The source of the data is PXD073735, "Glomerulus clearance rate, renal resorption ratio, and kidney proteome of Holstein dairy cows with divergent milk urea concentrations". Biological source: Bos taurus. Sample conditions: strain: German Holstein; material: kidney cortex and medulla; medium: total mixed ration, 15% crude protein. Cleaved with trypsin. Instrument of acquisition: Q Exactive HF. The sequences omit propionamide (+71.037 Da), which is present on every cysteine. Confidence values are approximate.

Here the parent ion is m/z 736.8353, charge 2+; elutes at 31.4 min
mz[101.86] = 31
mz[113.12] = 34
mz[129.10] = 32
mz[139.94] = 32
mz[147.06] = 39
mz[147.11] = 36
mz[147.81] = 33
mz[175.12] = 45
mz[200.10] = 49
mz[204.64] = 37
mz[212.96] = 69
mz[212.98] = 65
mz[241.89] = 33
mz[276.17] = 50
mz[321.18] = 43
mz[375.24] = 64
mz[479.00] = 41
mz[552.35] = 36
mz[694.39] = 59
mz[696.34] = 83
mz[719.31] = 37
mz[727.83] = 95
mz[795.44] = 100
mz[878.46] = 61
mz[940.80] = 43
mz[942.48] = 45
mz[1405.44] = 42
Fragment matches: [(175.12, "y1"), (200.10, "b2"), (276.17, "y2"), (375.24, "y3"), (694.39, "y6"), (727.83, "precursor-H2O++"), (795.44, "y7"), (942.48, "y8")]
Best hit: QADSEM[Oxidation]TGYVVTR
Reliability: high, 99%
Modifications: oxidation on M6; Molecular formula: C60H97N17O24S; Theoretical neutral mass: 1471.6613 Da; Error: -3.6 ppm; Share of listed intensity explained: 38%; Bond coverage: 7 of 12; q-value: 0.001; Protein: mitogen-activated protein kinase (MAPK12, A5PJL3); Residues: 177-189; Observed mass: 1471.656 Da; Stretches of unproven order: Q1-A2, D3-E5, G8-V10